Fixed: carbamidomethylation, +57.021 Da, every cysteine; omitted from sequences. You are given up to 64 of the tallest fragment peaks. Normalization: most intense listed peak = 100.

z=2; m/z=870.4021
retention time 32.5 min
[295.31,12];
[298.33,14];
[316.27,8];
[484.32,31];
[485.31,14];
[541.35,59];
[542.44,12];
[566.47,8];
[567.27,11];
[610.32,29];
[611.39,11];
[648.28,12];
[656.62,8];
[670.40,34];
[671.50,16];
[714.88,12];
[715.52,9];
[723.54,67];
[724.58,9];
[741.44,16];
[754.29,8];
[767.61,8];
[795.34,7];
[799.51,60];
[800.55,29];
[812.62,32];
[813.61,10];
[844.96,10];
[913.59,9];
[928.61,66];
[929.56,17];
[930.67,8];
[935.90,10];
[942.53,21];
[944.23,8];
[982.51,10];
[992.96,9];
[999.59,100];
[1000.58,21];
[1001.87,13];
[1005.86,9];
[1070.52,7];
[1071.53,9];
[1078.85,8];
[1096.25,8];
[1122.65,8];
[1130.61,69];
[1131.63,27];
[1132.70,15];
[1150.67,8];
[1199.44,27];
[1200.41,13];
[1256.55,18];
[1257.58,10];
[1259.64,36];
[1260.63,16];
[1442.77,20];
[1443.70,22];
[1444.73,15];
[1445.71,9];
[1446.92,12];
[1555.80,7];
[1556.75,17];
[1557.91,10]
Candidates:
1) FFWEMAEEEGWIR(+10) | very high, 99%
PTMs: a heavy SILAC label on R13 | Monoisotopic mass: 1738.7689 Da | Explained intensity: 75% | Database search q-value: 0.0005 | From protein: Spectrin beta chain, non-erythrocytic 1 (Sptbn1, Q62261) | Measured neutral mass: 1738.790 Da
Ion assignments: 295.31 [b2]; 298.33 [y2]; 484.32 [y3]; 541.35 [y4]; 542.44 [y4 M+1]; 610.32 [b4]; 611.39 [b4 M+1]; 670.40 [y5]; 671.50 [y5 M+1]; 723.54 [y11^2]; 741.44 [b5]; 795.34 [b6-17]; 799.51 [y6]; 800.55 [y6 M+1]; 812.62 [b6]; 813.61 [b6 M+1]; 928.61 [y7]; 929.56 [y7 M+1]; 982.51 [y8-17]; 999.59 [y8]; 1000.58 [y8 M+1]; 1070.52 [b8]; 1130.61 [y9]; 1131.63 [y9 M+1]; 1199.44 [b9]; 1200.41 [b9 M+1]; 1256.55 [b10]; 1257.58 [b10 M+1]; 1259.64 [y10]; 1260.63 [y10 M+1]; 1442.77 [b11]; 1443.70 [b11 M+1]; 1445.71 [y11]; 1555.80 [b12]

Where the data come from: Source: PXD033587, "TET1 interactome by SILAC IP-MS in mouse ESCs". The sample was sourced from Mus musculus. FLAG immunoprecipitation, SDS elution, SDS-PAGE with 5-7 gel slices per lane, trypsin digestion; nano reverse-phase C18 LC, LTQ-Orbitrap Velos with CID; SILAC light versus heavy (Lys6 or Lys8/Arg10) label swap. Sample details: material: embryonic stem cells; silac mix: empty vector IP (light) vs Tet1 FLAG IP (heavy). Digestion was done with trypsin. Data were collected with CID fragmentation on LTQ Orbitrap Velos. The fragment scans are low resolution (about ±0.5 m/z).